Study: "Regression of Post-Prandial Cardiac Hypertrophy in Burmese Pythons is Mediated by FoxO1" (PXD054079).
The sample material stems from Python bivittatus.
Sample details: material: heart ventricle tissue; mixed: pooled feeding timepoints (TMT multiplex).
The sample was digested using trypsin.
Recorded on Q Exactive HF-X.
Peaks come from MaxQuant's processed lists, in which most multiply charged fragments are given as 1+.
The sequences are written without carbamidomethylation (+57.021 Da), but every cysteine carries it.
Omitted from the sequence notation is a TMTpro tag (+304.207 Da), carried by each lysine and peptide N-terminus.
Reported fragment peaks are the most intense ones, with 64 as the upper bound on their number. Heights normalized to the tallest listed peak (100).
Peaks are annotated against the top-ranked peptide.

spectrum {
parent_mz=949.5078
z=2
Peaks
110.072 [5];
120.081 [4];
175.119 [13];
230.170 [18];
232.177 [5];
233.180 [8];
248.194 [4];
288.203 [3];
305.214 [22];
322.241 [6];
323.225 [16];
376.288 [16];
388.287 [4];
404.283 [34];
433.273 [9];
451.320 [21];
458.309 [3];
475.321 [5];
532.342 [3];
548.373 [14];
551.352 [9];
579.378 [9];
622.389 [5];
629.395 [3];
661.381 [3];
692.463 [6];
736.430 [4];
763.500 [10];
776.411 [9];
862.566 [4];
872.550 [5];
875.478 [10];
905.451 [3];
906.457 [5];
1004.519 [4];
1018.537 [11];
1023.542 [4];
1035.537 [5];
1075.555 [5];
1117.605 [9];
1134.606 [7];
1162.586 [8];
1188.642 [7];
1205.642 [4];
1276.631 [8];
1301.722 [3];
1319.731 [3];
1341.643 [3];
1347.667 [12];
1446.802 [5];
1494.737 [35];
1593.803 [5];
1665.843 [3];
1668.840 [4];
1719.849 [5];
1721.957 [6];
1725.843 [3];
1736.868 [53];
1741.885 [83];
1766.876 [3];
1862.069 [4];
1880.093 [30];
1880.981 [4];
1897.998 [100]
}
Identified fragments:
175.119: y1
288.203: y2
458.309: y4
875.478: y8
1004.519: y9
1075.555: y10
1162.586: y11
1276.631: y12
1347.667: y13
1494.737: y14
404.283: b1
551.352: b2
622.389: b3
736.430: b4
1023.542: b7
1341.643: b10
1593.803: b13-NH3
376.288: a1
120.081: imm(F)
305.214: tag ion
Rank 1: VFANSAESACVIGLR (very strong)
Theoretical neutral mass: 1897.0052 Da
Bonds covered: 11 of 14
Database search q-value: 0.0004
Species: Python bivittatus
Neutral mass: 1897.001 Da
Residues whose order the peaks leave open: S8-C10, I12-G13